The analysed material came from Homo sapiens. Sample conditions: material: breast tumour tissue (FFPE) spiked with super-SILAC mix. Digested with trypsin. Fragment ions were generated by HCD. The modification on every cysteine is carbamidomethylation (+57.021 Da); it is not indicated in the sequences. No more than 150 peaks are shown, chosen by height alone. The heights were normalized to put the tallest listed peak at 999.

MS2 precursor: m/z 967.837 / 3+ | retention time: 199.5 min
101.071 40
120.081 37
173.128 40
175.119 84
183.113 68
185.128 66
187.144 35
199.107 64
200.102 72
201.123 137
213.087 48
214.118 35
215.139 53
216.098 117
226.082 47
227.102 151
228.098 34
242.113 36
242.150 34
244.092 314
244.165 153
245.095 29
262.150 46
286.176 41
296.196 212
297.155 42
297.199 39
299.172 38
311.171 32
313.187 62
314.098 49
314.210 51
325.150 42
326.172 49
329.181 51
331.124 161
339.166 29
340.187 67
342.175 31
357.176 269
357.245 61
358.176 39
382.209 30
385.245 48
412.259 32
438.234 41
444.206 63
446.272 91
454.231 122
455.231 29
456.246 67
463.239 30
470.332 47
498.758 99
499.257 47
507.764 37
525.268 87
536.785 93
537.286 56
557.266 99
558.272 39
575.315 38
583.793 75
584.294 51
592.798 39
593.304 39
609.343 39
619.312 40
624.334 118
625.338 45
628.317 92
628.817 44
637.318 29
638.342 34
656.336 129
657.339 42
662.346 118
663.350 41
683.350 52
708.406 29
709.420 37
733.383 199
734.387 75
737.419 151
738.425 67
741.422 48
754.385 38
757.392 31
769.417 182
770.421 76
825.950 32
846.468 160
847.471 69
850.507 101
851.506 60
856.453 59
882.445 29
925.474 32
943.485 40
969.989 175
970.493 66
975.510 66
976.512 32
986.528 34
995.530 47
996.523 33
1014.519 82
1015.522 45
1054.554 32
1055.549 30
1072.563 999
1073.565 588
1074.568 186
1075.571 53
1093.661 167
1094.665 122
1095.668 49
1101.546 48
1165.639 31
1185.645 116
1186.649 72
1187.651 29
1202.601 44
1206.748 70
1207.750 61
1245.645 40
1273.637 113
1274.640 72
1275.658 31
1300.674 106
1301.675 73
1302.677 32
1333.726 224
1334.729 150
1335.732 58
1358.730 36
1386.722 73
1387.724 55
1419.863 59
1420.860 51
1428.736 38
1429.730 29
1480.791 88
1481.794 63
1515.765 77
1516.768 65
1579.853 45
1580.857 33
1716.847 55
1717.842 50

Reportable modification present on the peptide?
No modification to report.

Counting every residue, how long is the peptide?
28 residues.

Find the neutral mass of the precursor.
Evaluating 3 × (m/z − 1.00728) gives 2900.489 Da.

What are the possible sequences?
TRSPDVISSASTALSQDIPEIASEALSR
Match probability: 99%
Other possibilities: none close

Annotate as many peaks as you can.
1072.563 y10; 1073.565 a11; 244.092 internal-QD; 357.176 internal-QDI; 733.383 y7; 1074.568 a11 M+1; 769.417 b7; 331.124 internal-SQD; 846.468 y8; 227.102 internal-PE; 201.123 internal-IS; 656.336 b6; 454.231 internal-QDIP; 662.346 y6; 216.098 internal-SQ; 1185.645 y11; 1273.637 b13; 1300.674 y12; 498.758 b10-H2O++; 557.266 b5; 536.785 y10++; 628.317 b13-H2O++; 446.272 y4; 175.119 y1; 1014.519 b10; 1515.765 y14; 770.421 b7 M+1; 734.387 y7 M+1; 1386.722 b14; 1301.675 y12 M+1; 1186.649 y11 M+1; 1274.640 b13 M+1; 847.471 y8 M+1; 183.113 internal-IS-H2O; 340.187 internal-IPE; 185.128 internal-AL; 975.510 y9; 1516.768 y14 M+1; 199.107 internal-PE-CO; 444.206 internal-LSQD; 856.453 b8; 537.286 y10++ M+1; 1716.847 b17; 1387.724 b14 M+1; 1075.571 a11 M+2; 329.181 internal-LSQ; 1717.842 b17 M+1; 326.172 internal-DIP; 213.087 internal-PD; 741.422 a7; 1101.546 b11; 499.257 b10-H2O++ M+1; 262.150 y2; 1015.522 b10 M+1; 628.817 b13-H2O++ M+1; 1202.601 b12; 657.339 b6 M+1; 663.350 y6 M+1; 286.176 internal-TAL; 943.485 b9; 173.128 internal-IS-CO; 1245.645 a13; 101.071 imm Q; 558.272 b5 M+1; 358.176 internal-QDI M+1; 593.304 b12-H2O++ M+1; 592.798 b12-H2O++; 575.315 y5; 1428.736 y13; 507.764 b10++; 1358.730 a14; 986.528 a10; 925.474 b9-H2O; 976.512 y9 M+1; 1054.554 y10-H2O; 311.171 internal-LSQ-H2O; 1302.677 y12 M+2; 1055.549 y10-H2O M+1; 463.239 b9-H2O++; 1187.651 y11 M+2; 637.318 b13++; 1429.730 y13 M+1; 245.095 internal-QD M+1; 455.231 internal-QDIP M+1

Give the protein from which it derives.
Enhancer of mRNA-decapping protein 4 (EDC4, Q6P2E9), residues 727 to 754.

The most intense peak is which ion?
The ion y10 accounts for m/z 1072.563: the last 10 residues (PEIASEALSR), charge 1+.